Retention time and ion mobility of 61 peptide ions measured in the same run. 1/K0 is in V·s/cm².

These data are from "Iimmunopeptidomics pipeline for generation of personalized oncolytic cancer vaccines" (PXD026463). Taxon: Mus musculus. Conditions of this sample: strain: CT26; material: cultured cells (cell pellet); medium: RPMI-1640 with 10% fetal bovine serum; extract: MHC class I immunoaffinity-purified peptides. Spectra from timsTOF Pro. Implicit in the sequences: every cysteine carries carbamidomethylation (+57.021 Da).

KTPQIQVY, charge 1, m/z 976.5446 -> 1/K0 1.104, RT 16.4 min
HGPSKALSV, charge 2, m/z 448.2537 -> 1/K0 0.822, RT 3.8 min
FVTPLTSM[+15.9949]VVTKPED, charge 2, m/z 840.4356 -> 1/K0 1.084, RT 21.0 min
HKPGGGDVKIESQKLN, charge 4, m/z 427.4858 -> 1/K0 0.791, RT 9.4 min
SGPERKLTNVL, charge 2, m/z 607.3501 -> 1/K0 0.956, RT 13.8 min
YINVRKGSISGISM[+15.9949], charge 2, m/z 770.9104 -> 1/K0 1.072, RT 12.7 min
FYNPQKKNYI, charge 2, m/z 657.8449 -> 1/K0 0.986, RT 12.9 min
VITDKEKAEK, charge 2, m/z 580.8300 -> 1/K0 0.925, RT 9.6 min
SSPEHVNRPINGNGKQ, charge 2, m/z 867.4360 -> 1/K0 1.096, RT 3.5 min
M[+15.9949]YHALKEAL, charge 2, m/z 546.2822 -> 1/K0 0.937, RT 12.1 min
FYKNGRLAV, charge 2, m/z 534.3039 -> 1/K0 0.919, RT 12.6 min
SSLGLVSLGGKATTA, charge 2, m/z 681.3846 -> 1/K0 0.983, RT 20.0 min
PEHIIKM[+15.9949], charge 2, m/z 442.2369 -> 1/K0 0.793, RT 12.7 min
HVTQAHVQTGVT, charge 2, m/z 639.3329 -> 1/K0 0.947, RT 9.3 min
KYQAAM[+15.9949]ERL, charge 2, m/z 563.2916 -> 1/K0 0.899, RT 9.1 min
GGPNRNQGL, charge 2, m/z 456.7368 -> 1/K0 0.782, RT 1.7 min
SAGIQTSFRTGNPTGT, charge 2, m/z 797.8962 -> 1/K0 1.045, RT 15.4 min
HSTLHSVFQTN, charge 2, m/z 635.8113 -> 1/K0 0.977, RT 12.6 min
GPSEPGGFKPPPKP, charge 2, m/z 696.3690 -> 1/K0 1.009, RT 13.2 min
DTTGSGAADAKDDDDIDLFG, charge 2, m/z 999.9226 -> 1/K0 1.167, RT 23.7 min
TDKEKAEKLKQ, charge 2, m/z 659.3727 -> 1/K0 0.976, RT 10.9 min
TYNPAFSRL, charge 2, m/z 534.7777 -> 1/K0 0.888, RT 17.2 min
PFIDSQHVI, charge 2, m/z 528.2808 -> 1/K0 0.873, RT 20.0 min
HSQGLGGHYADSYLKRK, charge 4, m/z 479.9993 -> 1/K0 0.816, RT 10.4 min
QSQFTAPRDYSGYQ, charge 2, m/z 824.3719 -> 1/K0 1.068, RT 15.6 min
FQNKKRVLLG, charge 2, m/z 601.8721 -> 1/K0 0.958, RT 13.4 min
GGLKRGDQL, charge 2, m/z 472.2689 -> 1/K0 0.850, RT 12.2 min
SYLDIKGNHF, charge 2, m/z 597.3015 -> 1/K0 0.935, RT 17.0 min
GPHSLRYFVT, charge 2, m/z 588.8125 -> 1/K0 0.944, RT 15.2 min
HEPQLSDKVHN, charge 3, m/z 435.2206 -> 1/K0 0.781, RT 8.5 min
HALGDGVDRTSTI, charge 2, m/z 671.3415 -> 1/K0 0.990, RT 13.1 min
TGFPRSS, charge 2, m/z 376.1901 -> 1/K0 0.725, RT 7.1 min
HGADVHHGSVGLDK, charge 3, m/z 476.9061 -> 1/K0 0.815, RT 3.5 min
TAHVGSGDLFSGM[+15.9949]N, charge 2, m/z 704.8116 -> 1/K0 0.992, RT 16.3 min
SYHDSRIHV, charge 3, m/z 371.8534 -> 1/K0 0.724, RT 9.2 min
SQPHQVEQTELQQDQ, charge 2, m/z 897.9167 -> 1/K0 1.114, RT 11.8 min
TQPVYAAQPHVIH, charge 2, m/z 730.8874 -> 1/K0 1.077, RT 13.6 min
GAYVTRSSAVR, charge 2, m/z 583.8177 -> 1/K0 0.940, RT 10.7 min
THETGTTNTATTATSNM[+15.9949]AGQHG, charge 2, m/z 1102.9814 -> 1/K0 1.232, RT 3.6 min
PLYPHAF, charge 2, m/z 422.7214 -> 1/K0 0.801, RT 21.3 min
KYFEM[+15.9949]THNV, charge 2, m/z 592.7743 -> 1/K0 0.933, RT 10.6 min
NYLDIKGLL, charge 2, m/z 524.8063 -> 1/K0 0.881, RT 26.2 min
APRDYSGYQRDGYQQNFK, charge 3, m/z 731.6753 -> 1/K0 0.965, RT 12.1 min
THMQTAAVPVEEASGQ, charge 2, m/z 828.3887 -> 1/K0 1.094, RT 14.7 min
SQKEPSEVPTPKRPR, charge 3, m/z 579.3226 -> 1/K0 0.870, RT 9.2 min
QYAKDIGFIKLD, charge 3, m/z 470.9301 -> 1/K0 0.802, RT 20.7 min
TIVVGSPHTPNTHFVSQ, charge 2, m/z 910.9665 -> 1/K0 1.138, RT 16.0 min
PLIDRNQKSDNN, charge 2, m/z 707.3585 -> 1/K0 1.018, RT 13.7 min
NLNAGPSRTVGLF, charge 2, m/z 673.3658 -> 1/K0 0.969, RT 20.8 min
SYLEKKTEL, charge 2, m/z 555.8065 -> 1/K0 0.939, RT 11.6 min
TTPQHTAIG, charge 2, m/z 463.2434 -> 1/K0 0.796, RT 6.4 min
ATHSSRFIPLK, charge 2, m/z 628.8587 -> 1/K0 0.986, RT 10.8 min
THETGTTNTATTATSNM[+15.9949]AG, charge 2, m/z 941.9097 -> 1/K0 1.138, RT 9.3 min
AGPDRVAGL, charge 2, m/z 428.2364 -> 1/K0 0.771, RT 13.2 min
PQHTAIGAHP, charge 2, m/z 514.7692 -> 1/K0 0.851, RT 8.7 min
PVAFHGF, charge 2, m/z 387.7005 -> 1/K0 0.736, RT 20.9 min
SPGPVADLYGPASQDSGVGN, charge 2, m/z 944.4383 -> 1/K0 1.121, RT 22.1 min
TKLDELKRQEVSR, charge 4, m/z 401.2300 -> 1/K0 0.776, RT 10.3 min
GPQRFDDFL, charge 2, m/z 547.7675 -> 1/K0 0.879, RT 21.7 min
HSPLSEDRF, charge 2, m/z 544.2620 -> 1/K0 0.873, RT 12.4 min
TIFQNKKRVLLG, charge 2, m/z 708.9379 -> 1/K0 1.068, RT 13.4 min